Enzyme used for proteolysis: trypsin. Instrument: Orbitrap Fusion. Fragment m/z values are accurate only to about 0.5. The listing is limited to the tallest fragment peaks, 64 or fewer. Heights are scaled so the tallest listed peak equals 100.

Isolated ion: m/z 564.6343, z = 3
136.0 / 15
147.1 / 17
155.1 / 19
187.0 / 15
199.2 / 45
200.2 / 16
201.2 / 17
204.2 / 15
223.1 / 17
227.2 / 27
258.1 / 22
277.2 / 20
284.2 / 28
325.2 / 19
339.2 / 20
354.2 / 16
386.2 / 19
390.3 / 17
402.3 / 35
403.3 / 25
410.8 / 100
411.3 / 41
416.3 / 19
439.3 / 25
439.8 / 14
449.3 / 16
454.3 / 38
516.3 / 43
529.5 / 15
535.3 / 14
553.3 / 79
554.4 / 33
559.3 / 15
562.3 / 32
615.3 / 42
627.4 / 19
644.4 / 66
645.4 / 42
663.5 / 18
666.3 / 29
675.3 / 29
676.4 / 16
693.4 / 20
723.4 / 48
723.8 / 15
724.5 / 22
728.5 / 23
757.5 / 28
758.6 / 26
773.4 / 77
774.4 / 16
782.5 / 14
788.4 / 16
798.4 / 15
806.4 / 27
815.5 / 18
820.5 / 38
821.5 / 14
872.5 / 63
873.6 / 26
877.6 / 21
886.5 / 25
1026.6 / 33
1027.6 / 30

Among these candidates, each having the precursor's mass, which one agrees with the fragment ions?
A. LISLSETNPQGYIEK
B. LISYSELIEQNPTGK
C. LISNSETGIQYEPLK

B = LISYSELIEQNPTGK. Looking at matched b and y ions, we get 3 for A, 11 for B and 4 for C.

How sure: 0.99
Interpreted peaks: 136.0 -> Y immonium | 147.1 -> y1 | 199.2 -> a2 | 204.2 -> y2 | 227.2 -> b2 | 402.3 -> y4 | 449.3 -> a4 | 516.3 -> y5 | 644.4 -> y6 | 675.3 -> b6-H2O | 676.4 -> b6-H2O M+1 | 693.4 -> b6 | 773.4 -> y7 or b14++ | 806.4 -> b7 | 886.5 -> y8